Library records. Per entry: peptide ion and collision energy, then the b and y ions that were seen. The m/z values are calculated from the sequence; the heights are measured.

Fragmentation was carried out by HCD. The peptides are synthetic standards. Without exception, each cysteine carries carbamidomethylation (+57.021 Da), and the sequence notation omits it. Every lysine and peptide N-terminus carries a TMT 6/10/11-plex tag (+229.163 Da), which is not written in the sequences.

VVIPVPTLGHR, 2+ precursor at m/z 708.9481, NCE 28
- 876.505,1000 (y8+)
- 541.391,960 (b3+)
- 428.307,600 (b2+)
- 329.239,510 (b1+)
- 1088.657,390 (y10+)
- 989.589,250 (y9+)
- 175.119,220 (y1+)
- 680.384,140 (y6+)
- 737.512,130 (b5+)
- 1242.777,110 (b10+)
- 638.444,40 (b4+)
- 621.892,30 (b10++)
- 779.452,30 (y7+)
- 1105.718,20 (b9+)
- 482.283,10 (y4+)

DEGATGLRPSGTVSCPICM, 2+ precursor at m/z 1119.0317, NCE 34
- 310.089,1000 (y2+)
- 859.422,880 (b15++)
- 345.197,750 (b1+)
- 964.491,560 (b17++)
- 520.226,460 (y4+)
- 907.949,380 (b16++)
- 474.240,320 (b2+)
- 1044.506,250 (b18++)
- 602.298,230 (b4+)
- 779.407,220 (b14++)
- 1029.553,220 (b8+)
- 703.346,210 (b5+)
- 873.452,190 (b7+)
- 531.261,160 (b3+)
- 760.367,160 (b6+)
- 735.891,140 (b13++)
- 1763.824,120 (y17+)
- 1892.866,110 (y18+)
- 686.357,100 (b12++)
- 423.173,90 (y3+)
- 680.256,80 (y5+)
- 150.058,50 (y1+)

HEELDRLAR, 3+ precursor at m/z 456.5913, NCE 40
- 175.119,1000 (y1+)
- 367.229,530 (b1+)
- 258.174,320 (y4++)
- 496.272,320 (b2+)
- 625.314,280 (b3+)
- 184.118,180 (b1++)
- 313.161,180 (b3++)
- 246.156,170 (y2+)
- 359.240,170 (y3+)
- 248.639,150 (b2++)
- 372.230,110 (y6++)
- 436.751,100 (y7++)
- 501.272,90 (y8++)
- 505.267,90 (b6++)
- 515.341,90 (y4+)
- 853.425,70 (b5+)
- 738.398,40 (b4+)

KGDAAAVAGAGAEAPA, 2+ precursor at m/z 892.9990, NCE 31
- 764.430,1000 (b13++)
- 799.949,810 (b14++)
- 187.108,350 (y2+)
- 699.909,350 (b12++)
- 664.390,330 (b11++)
- 635.880,220 (b10++)
- 600.361,150 (b9++)
- 258.145,90 (y3+)
- 571.850,90 (b8++)
- 830.514,80 (b4+)
- 1071.656,80 (b7+)
- 1142.693,70 (b8+)
- 1527.853,70 (b13+)
- 1598.890,60 (b14+)
- 972.588,40 (b6+)
- 1270.752,40 (b10+)
- 1398.811,40 (b12+)
- 1199.715,30 (b9+)
- 515.246,20 (y6+)
- 901.551,20 (b5+)

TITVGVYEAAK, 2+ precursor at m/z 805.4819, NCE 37
- 331.218,1000 (b1+)
- 545.350,990 (b3+)
- 376.276,910 (y1+)
- 701.440,800 (b5+)
- 444.302,690 (b2+)
- 518.350,670 (y3+)
- 966.546,670 (y7+)
- 810.456,580 (y5+)
- 800.508,500 (b6+)
- 447.313,460 (y2+)
- 644.418,460 (b4+)
- 647.393,320 (y4+)
- 1166.662,290 (y9+)
- 1092.614,260 (b8+)
- 1065.614,250 (y8+)
- 963.571,220 (b7+)
- 1163.651,160 (b9+)
- 909.524,140 (y6+)
- 1279.746,130 (y10+)
- 1234.688,110 (b10+)